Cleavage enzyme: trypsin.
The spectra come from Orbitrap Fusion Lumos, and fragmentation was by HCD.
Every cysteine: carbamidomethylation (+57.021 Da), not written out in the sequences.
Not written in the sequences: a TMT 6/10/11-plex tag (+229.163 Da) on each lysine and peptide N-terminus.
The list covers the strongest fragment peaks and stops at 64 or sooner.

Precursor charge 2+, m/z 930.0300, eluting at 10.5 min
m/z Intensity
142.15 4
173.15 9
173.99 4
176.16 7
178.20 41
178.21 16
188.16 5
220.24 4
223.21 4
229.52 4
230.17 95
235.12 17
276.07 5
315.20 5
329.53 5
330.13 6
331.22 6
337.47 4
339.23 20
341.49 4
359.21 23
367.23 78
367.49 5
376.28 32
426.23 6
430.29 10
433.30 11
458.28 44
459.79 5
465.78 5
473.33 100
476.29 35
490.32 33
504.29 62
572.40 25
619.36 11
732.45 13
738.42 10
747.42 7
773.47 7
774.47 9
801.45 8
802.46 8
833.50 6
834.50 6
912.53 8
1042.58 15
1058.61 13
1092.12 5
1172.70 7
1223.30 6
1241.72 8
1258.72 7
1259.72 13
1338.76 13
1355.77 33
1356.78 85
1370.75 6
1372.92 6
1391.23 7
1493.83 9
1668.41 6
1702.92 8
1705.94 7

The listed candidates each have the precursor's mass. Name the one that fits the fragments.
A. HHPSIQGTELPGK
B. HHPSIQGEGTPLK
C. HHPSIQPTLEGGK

C

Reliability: near certain, 99%
Fragment ions: intact tag 230.17 | b1 367.23 | b2 504.29 | a2 476.29 | y3 490.32 | y11 1355.77 | y1 376.28 | a1 339.23 | y5 732.45 | y8 1058.61 | y2 433.30 | y4 619.36 | b5 801.45 | y7-H2O 912.53 | a5 773.47 | y10 1258.72 | y6 iso1 834.50 | internal-PSIQ 426.23 | y6 833.50 | y7 2+ 465.78